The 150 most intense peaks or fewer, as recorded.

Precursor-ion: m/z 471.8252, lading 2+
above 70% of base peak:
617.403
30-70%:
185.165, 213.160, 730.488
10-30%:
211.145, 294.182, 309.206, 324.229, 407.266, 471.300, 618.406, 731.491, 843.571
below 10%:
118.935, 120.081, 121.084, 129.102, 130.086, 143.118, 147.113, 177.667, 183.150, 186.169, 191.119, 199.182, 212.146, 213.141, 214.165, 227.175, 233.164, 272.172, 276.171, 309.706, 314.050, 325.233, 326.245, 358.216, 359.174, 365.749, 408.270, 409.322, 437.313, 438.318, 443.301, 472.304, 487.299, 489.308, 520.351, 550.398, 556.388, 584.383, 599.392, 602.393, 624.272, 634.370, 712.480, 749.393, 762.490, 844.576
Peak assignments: y_1 +K at 147.113; y_2 +F at 294.182; y_3 +L at 407.266; y_4 +L at 520.351; y_5 +P at 617.403; y_5++ at 309.206; y_6 +I at 730.488; y_6++ at 365.749; y_7 +L at 843.571; b_2 +VL at 213.160; b_3 +I at 326.245; y_1-H2O at 129.102; y_1-NH3 at 130.086; y_2-H2O at 276.171; a_2 at 185.165; internal IP-CO at 183.150; internal LI-CO at 199.182; internal IP at 211.145; internal LI at 227.175; internal LIP at 324.229; internal LIPL at 437.313; internal PLLF at 471.300; immonium F at 120.081; immonium F iso1 at 121.084; a_2 iso1 at 186.169; internal IP iso1 at 212.146; b_2 iso1 at 214.165; y_5++ iso1 at 309.706; internal LIP iso1 at 325.233; y_3 iso1 at 408.270; internal LIPL iso1 at 438.318; internal PLLF iso1 at 472.304; y_5 iso1 at 618.406; y_6 iso1 at 731.491; y_7 iso1 at 844.576
Shortlist:
- VLIPLLFK (0.99)
Chemical formula: C49H83N9O9
Calculated monoisotopic mass: 941.6314 Da
Explained intensity: 92%
Taxon: Methanococcus maripaludis
Measured neutral mass: 941.636 Da
Order not fixed by the main ion series: none

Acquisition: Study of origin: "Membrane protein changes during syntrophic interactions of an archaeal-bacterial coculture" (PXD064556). The study's record names Nitratidesulfovibrio vulgaris str. Hildenborough and Methanococcus maripaludis S2. The sample: treatment: monoculture; material: whole cells; medium: CCMA medium, anaerobic, 37 °C; time: stationary phase. Protease for the digest: trypsin. Instrument and fragmentation method: Orbitrap Exploris 480, HCD.